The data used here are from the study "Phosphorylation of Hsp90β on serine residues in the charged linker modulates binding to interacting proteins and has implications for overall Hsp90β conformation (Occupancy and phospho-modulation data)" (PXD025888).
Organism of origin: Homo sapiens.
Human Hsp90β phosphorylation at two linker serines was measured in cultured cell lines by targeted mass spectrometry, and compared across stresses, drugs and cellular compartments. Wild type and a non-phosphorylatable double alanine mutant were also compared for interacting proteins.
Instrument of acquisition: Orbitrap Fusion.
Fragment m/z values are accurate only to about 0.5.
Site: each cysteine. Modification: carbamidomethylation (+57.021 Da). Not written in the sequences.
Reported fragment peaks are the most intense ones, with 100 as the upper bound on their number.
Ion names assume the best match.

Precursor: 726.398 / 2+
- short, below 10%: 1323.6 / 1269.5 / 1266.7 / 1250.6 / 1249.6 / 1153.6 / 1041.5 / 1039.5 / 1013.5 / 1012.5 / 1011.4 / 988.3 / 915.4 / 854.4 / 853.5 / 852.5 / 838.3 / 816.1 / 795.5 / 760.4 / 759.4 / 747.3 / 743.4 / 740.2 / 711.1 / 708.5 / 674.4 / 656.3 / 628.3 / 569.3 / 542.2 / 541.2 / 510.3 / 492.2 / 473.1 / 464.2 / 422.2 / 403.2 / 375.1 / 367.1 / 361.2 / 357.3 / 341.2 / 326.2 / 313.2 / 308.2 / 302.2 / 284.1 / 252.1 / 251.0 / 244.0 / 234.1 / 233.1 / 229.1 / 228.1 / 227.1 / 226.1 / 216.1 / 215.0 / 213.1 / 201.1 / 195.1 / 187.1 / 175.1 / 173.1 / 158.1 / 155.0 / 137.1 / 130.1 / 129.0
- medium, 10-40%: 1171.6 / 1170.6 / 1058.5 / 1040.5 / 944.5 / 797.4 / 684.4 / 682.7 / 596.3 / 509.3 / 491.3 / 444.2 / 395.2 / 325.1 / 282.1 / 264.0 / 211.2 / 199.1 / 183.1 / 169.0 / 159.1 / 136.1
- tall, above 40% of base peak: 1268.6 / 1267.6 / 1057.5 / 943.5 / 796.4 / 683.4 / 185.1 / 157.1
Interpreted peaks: {"313.2": "y2", "596.3": "y5", "683.4": "y6", "796.4": "y7", "943.5": "y8", "1057.5": "y9", "1170.6": "y10", "682.7": "y12++", "282.1": "b3", "395.2": "b4", "656.3": "b6", "1040.5": "b10", "1039.5": "y9-H2O", "1153.6": "y10-NH3", "264.0": "b3-H2O", "157.1": "a2", "367.1": "a4", "628.3": "a6", "915.4": "a9", "185.1": "y1 or b2", "491.3": "b5-H2O or y4-H2O", "509.3": "y4 or b5", "1267.6": "y11 or b12", "684.4": "y6 13C", "797.4": "y7 13C", "944.5": "y8 13C", "1041.5": "b10 13C", "1058.5": "y9 13C", "1171.6": "y10 13C"}
Putative IDs: {"SPPLNFLSSPVQR[+10.0083]": 0.99}
Chemical formula: C59[13C]6H104N14[15N]4O19
Backbone bonds with an ion: 9 of 12
Protein: Exportin-4 (XPO4, Q9C0E2)
Order not fixed by the main ion series: S9-P10, Q12-R13